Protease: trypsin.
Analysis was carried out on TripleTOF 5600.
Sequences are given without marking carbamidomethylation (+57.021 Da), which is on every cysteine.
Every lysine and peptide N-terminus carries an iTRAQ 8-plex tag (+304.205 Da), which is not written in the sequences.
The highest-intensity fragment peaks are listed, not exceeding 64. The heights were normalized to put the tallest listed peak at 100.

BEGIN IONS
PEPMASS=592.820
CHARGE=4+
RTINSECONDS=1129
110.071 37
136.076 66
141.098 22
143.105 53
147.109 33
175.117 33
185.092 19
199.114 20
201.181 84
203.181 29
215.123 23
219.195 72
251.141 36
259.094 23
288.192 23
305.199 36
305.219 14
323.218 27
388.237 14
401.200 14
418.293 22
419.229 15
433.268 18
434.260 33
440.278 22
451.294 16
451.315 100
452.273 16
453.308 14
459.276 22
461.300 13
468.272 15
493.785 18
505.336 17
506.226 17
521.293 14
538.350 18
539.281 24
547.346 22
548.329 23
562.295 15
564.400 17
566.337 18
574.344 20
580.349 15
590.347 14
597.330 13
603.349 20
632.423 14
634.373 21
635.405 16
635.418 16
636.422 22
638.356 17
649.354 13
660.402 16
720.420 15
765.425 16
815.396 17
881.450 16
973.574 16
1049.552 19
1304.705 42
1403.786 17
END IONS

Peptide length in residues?
Its length is 17 residues.

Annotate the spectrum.
- 451.315: y1
- 538.350: y2
- 635.405: y3
- 461.300: b1
- 459.276: b7++
- 539.281: b8++
- 1304.705: b10
- 1403.786: b11
- 881.450: y14-H2O++

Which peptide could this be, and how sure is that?
RGALGGTCLNVGCIPSK
How sure: 99%